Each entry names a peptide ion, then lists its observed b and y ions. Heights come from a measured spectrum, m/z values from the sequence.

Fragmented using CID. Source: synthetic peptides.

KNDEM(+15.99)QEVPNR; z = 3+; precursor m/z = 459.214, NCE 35
193.61   6.0 <y3++>, 243.15   3.0 <b2>,
289.16   1.0 <y2>, 317.63   4.0 <b5++>,
358.17   2.0 <b3>, 371.70   6.0 <y6++>,
381.66   6.0 <b6++>, 386.21   100.0 <y3>,
445.21   1.0 <y7++>, 446.18   46.0 <b7++>,
485.28   27.0 <y4>, 487.21   21.0 <b4>,
495.71   77.0 <b8++>, 567.25   2.0 <y9++>,
614.33   9.0 <y5>, 624.27   1.0 <y10++>,
634.25   7.0 <b5>, 742.38   2.0 <y6>,
762.31   2.0 <b6>, 891.35   9.0 <b7>,
990.42   2.0 <b8>

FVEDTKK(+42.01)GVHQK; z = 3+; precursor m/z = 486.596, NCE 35
247.14   10.0 <b2>, 376.19   1.0 <b3>,
412.23   1.0 <y3>, 433.76   1.0 <y7++>,
474.25   2.0 <b8++>, 541.80   9.0 <y9++>,
568.32   1.0 <y5>, 592.26   2.0 <b5>,
606.32   100.0 <y10++>, 655.86   6.0 <y11++>,
656.34   7.0 <b11++>, 738.43   2.0 <y6>

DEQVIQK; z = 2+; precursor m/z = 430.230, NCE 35
147.11   15.0 <y1>, 244.17   1.0 <y4++>,
245.08   52.0 <b2>, 275.17   20.0 <y2>,
308.19   5.0 <y5++>, 373.14   25.0 <b3>,
388.26   37.0 <y3>, 472.20   32.0 <b4>,
487.32   39.0 <y4>, 585.29   28.0 <b5>,
615.38   100.0 <y5>, 713.35   22.0 <b6>